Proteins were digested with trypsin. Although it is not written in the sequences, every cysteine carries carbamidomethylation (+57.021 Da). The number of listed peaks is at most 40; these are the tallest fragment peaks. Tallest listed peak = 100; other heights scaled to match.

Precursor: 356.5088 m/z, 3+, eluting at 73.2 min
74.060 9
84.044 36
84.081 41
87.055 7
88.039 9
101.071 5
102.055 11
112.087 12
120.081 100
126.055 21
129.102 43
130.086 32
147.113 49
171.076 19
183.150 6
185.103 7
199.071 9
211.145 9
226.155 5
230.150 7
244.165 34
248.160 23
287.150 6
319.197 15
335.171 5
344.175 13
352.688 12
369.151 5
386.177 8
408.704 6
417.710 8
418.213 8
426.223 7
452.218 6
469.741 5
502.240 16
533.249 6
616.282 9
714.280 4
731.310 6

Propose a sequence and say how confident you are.
ESFRNDATK (0.99)

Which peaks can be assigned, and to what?
y1 2+ = 74.060, immonium E-H2O = 84.044, immonium K-NH3 = 84.081, immonium N = 87.055, immonium D = 88.039, a1 = 102.055, immonium R-NH3 = 112.087, immonium F = 120.081, y1-H2O = 129.102, y1-NH3 = 130.086, y1 = 147.113, b2-H2O = 199.071, y2-H2O = 230.150, y2 = 248.160, y3 = 319.197, y6-NH3 2+ = 344.175, y6 2+ = 352.688, int RND = 386.177, y7-NH3 2+ = 417.710, y7-NH3 2+ isotope = 418.213, y7 2+ = 426.223, y8 2+ = 469.741, b4-H2O = 502.240, int FRND = 533.249, b5-H2O = 616.282, b6-H2O = 731.310

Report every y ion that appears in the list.
y1, y2, y3, y6, y7 and y8.